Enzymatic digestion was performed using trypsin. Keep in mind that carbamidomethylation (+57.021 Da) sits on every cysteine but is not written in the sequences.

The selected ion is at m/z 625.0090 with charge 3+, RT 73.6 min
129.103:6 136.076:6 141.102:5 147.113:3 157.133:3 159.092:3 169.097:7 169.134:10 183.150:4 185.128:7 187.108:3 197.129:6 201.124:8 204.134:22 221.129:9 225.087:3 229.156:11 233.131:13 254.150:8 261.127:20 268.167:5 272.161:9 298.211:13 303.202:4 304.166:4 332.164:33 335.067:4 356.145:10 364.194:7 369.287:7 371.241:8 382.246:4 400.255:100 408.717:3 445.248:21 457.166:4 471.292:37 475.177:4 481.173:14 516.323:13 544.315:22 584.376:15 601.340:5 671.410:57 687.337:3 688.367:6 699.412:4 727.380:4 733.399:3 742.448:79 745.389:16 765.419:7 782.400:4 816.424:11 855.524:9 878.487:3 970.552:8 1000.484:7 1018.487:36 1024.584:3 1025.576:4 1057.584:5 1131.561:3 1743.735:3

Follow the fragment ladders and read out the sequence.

The precursor's neutral mass is 1872.005 Da, given m/z 625.0090 and charge 3+.

y series (read from the C-terminus; start 19.018, water plus a proton):
y1 147.113: +128.095 = K
y2 204.134: +57.021 = G
y3 303.202: +99.068 = V
y4 400.255: +97.053 = P
y5 471.292: +71.037 = A
y6 584.376: +113.084 = L/I
y7 671.410: +87.034 = S
y8 742.448: +71.038 = A
y9 855.524: +113.076 = L/I
y10 970.552: +115.028 = D
y11 1057.584: +87.032 = S
End of the y ladder to MH+: 815.43 = residues left unassigned

b ladder, read from the N-terminal end, beginning with a proton (1.007):
b2 261.127: +260.120 = a mass that would fit L/I + M(+15.99), or P + Y
b3 332.164: +71.037 = A
b4 445.248: +113.084 = L/I
b5 544.315: +99.067 = V
b6 601.340: +57.025 = G
b7 688.367: +87.027 = S
b8 745.389: +57.022 = G
b9 816.424: +71.035 = A
b11 1018.487: +202.063 = a mass that would fit A + M, or D + S
b12 1131.561: +113.074 = L/I

Result: [gap 260.120]ALVGSGASDLASLAPVGK, incomplete where a mass is shown. L = Leu or Ile.

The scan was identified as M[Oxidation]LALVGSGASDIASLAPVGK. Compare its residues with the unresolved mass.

The gap of 260.120 is M[Oxidation]L, calculated 260.119.
The peptide's calculated mass is 1872.003 Da.

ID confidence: 99%
Matched peaks: 147.113 -> y1, 204.134 -> y2, 303.202 -> y3, 400.255 -> y4, 471.292 -> y5, 584.376 -> y6, 671.410 -> y7, 742.448 -> y8, 855.524 -> y9, 970.552 -> y10, 1057.584 -> y11, 261.127 -> b2, 332.164 -> b3, 445.248 -> b4, 544.315 -> b5, 601.340 -> b6, 688.367 -> b7, 745.389 -> b8, 816.424 -> b9, 1018.487 -> b11, 1131.561 -> b12, 129.103 -> y1-H2O, 187.108 -> y2-NH3, 382.246 -> y4-H2O, 197.129 -> b2-CH4SO, 268.167 -> b3-CH4SO, 727.380 -> b8-H2O, 1000.484 -> b11-H2O, 233.131 -> a2, 304.166 -> a3, 516.323 -> a5, 141.102 -> int AP-CO, 157.133 -> int LA-CO, 169.097 -> int AP, 185.128 -> int LA, 201.124 -> int SL, 254.150 -> int PVG, 272.161 -> int IAS, 298.211 -> int LAL